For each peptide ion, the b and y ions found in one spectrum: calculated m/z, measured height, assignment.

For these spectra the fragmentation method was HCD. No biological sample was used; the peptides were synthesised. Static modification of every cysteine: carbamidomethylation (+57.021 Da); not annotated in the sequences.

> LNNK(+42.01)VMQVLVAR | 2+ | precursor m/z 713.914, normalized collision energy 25
175.1190 (int. 10) y1
228.1343 (int. 22) b2
246.1561 (int. 42) y2
342.1772 (int. 10) b3
345.2245 (int. 31) y3
458.3085 (int. 28) y4
512.2827 (int. 38) b4
557.3770 (int. 19) y5
600.3501 (int. 35) y10²⁺
611.3511 (int. 24) b5
657.3715 (int. 11) y11²⁺
685.4355 (int. 30) y6
742.3916 (int. 6) b6
816.4760 (int. 100) y7
870.4502 (int. 5) b7
915.5444 (int. 78) y8
969.5186 (int. 8) b8
1082.6027 (int. 8) b9
1085.6499 (int. 19) y9
1181.6711 (int. 6) b10
1199.6929 (int. 18) y10

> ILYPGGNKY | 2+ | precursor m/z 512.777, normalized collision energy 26
182.0812 (int. 3) y1
227.1754 (int. 81) b2
310.1761 (int. 1) y2
318.1610 (int. 23) y6²⁺
390.2387 (int. 14) b3
399.6927 (int. 47) y7²⁺
481.2405 (int. 2) y4
538.2620 (int. 8) y5
635.3148 (int. 100) y6
798.3781 (int. 48) y7
911.4622 (int. 7) y8

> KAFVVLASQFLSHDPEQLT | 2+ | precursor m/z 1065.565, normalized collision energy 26
120.0655 (int. 1) y1
200.1394 (int. 1) b2
347.2078 (int. 4) b3
361.2082 (int. 5) y3
446.2762 (int. 14) b4
545.3446 (int. 19) b5
587.3035 (int. 24) y5
658.4286 (int. 18) b6
702.3304 (int. 6) y6
729.4658 (int. 21) b7
772.4170 (int. 9) b14²⁺
816.4978 (int. 7) b8
820.9434 (int. 3) b15²⁺
839.3893 (int. 8) y7
885.4647 (int. 20) b16²⁺
926.4214 (int. 11) y8
944.5564 (int. 7) b9
949.4940 (int. 79) b17²⁺
1006.0360 (int. 100) b18²⁺
1039.5055 (int. 6) y9
1091.6248 (int. 7) b10
1186.5739 (int. 6) y10
1204.7089 (int. 7) b11
1291.7408 (int. 3) b12
1314.6324 (int. 3) y11
1401.6644 (int. 7) y12
1428.7998 (int. 2) b13
1472.7015 (int. 5) y13
1543.8268 (int. 5) b14
1585.7856 (int. 1) y14

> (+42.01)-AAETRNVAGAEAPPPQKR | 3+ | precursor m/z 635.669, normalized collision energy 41
175.1190 (int. 15) y1
185.0921 (int. 9) b2
264.6663 (int. 10) y4²⁺
303.2139 (int. 5) y2
313.1927 (int. 48) y5²⁺
314.1347 (int. 6) b3
343.1668 (int. 4) b6²⁺
361.7190 (int. 22) y6²⁺
392.7010 (int. 12) b7²⁺
397.2376 (int. 2) y7²⁺
415.1823 (int. 3) b4
428.2196 (int. 7) b8²⁺
431.2725 (int. 4) y3
456.7303 (int. 3) b9²⁺
528.3253 (int. 48) y4
571.2834 (int. 10) b5
625.3780 (int. 82) y5
685.3264 (int. 33) b6
722.4308 (int. 100) y6
784.3948 (int. 22) b7
793.4679 (int. 21) y7
796.4368 (int. 3) y15²⁺
855.4319 (int. 17) b8
860.9581 (int. 2) y16²⁺
896.4766 (int. 2) y17²⁺
912.4534 (int. 48) b9
922.5105 (int. 5) y8
983.4905 (int. 24) b10
993.5476 (int. 2) y9
1050.5691 (int. 5) y10
1112.5331 (int. 35) b11
1121.6062 (int. 2) y11
1183.5702 (int. 7) b12

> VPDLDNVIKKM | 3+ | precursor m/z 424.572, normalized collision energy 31
150.0583 (int. 20) y1
197.1284 (int. 11) b2
260.1698 (int. 8) y4²⁺
278.1533 (int. 72) y2
309.7040 (int. 5) y5²⁺
366.7255 (int. 11) y6²⁺
406.2483 (int. 49) y3
480.7810 (int. 29) y8²⁺
519.3323 (int. 38) y4
538.2944 (int. 66) y9²⁺
586.8208 (int. 100) y10²⁺
618.4008 (int. 8) y5
654.3093 (int. 45) b6
732.4437 (int. 17) y6
847.4706 (int. 20) y7
960.5547 (int. 11) y8
1075.5817 (int. 15) y9

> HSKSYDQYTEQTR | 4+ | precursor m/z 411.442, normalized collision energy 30
175.1190 (int. 36) y1
225.0982 (int. 12) b2
276.1666 (int. 46) y2
302.1479 (int. 2) b5²⁺
337.1506 (int. 5) b8³⁺
353.1932 (int. 3) b3
359.6614 (int. 14) b6²⁺
370.8332 (int. 7) b9³⁺
404.2252 (int. 100) y3
423.6907 (int. 23) b7²⁺
505.2223 (int. 9) b8²⁺
533.2678 (int. 68) y4
555.7462 (int. 2) b9²⁺
603.2885 (int. 7) b5
634.3155 (int. 12) y5
718.3155 (int. 12) b6
846.3741 (int. 10) b7

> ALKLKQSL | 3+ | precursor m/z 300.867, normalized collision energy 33
132.1019 (int. 100) y1
185.1284 (int. 24) b2
219.1339 (int. 36) y2
277.7049 (int. 4) b5²⁺
313.2234 (int. 9) b3
347.1925 (int. 21) y3
358.7369 (int. 7) y6²⁺
426.3075 (int. 27) b4
475.2875 (int. 39) y4
588.3715 (int. 32) y5
716.4665 (int. 21) y6

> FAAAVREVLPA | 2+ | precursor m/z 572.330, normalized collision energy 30
187.1077 (int. 100) y2
219.1128 (int. 13) b2
290.1499 (int. 6) b3
300.1918 (int. 6) y3
361.1870 (int. 1) b4
373.2032 (int. 3) b7²⁺
422.7374 (int. 2) b8²⁺
616.3566 (int. 1) b6
684.4039 (int. 3) y6
745.3992 (int. 4) b7
783.4723 (int. 5) y7
844.4676 (int. 18) b8
854.5094 (int. 5) y8
925.5466 (int. 13) y9
957.5516 (int. 73) b9
996.5837 (int. 3) y10

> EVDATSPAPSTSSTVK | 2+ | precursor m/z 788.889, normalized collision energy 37
147.1128 (int. 6) y1
229.1183 (int. 12) b2
246.1812 (int. 5) y2
344.1452 (int. 21) b3
347.2289 (int. 6) y3
403.7163 (int. 9) y8²⁺
415.1823 (int. 9) b4
434.2609 (int. 12) y4
521.2930 (int. 13) y5
622.3406 (int. 11) y6
709.3727 (int. 7) y7
806.4254 (int. 100) y8
877.4625 (int. 18) y9
974.5153 (int. 78) y10
1061.5474 (int. 34) y11
1162.5950 (int. 13) y12
1233.6321 (int. 5) y13
1348.6591 (int. 4) y14

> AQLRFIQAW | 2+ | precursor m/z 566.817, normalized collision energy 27
200.1030 (int. 25) b2
205.0972 (int. 100) y1
276.1343 (int. 75) y2
313.1870 (int. 3) b3
365.2239 (int. 5) b6²⁺
404.1928 (int. 7) y3
429.2532 (int. 28) b7²⁺
464.7718 (int. 13) b8²⁺
469.2881 (int. 7) b4
616.3566 (int. 7) b5
729.4406 (int. 35) b6
820.4464 (int. 5) y6
857.4992 (int. 71) b7
928.5363 (int. 70) b8
933.5305 (int. 15) y7

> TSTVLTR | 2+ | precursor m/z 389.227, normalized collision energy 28
175.1190 (int. 14) y1
189.0870 (int. 17) b2
276.1666 (int. 11) y2
389.2507 (int. 100) y3
488.3191 (int. 40) y4
589.3668 (int. 57) y5
676.3988 (int. 16) y6

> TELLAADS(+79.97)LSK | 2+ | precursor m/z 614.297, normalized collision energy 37
147.1128 (int. 9) y1
231.0975 (int. 100) b2
234.1448 (int. 9) y2
344.1816 (int. 23) b3
347.2289 (int. 3) y3
457.2657 (int. 1) b4
514.2272 (int. 4) y4
700.2913 (int. 6) y6
771.3284 (int. 17) y7
884.4125 (int. 8) y8
997.4966 (int. 4) y9

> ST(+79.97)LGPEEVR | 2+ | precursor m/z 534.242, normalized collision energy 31
175.1190 (int. 5) y1
269.0533 (int. 4) b2
274.1874 (int. 13) y2
315.1663 (int. 13) y5²⁺
343.6770 (int. 6) y6²⁺
400.2191 (int. 2) y7²⁺
403.2299 (int. 5) y3
532.2725 (int. 3) y4
629.3253 (int. 31) y5
686.3468 (int. 100) y6
799.4308 (int. 14) y7